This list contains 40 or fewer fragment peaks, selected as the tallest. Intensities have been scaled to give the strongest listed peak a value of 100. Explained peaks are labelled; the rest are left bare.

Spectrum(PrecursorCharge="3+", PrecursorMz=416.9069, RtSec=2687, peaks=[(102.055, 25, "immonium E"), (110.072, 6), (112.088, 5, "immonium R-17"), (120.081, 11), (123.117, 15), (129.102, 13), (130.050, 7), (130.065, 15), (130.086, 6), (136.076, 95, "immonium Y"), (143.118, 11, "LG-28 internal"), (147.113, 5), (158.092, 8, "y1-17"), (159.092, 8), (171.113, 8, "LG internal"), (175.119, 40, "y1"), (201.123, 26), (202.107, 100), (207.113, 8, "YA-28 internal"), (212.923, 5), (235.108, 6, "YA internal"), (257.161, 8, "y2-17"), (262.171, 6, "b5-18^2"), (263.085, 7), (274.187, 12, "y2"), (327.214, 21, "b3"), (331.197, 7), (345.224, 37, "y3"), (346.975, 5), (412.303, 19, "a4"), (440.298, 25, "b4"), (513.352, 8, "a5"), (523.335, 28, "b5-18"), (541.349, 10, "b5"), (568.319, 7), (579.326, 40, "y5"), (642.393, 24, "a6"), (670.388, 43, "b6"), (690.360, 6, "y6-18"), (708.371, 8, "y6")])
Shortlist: {"RLGLTEYAAVR": 0.99}
Calculated monoisotopic mass: 1247.6986 Da
Mass error: +0.2 ppm
Organism: Dreissena polymorpha
Precursor neutral mass: 1247.699 Da

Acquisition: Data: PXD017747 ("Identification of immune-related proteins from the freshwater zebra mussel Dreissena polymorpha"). The sample under study is from Dreissena polymorpha. Enzyme used for proteolysis: trypsin. Instrument of acquisition: Q Exactive HF.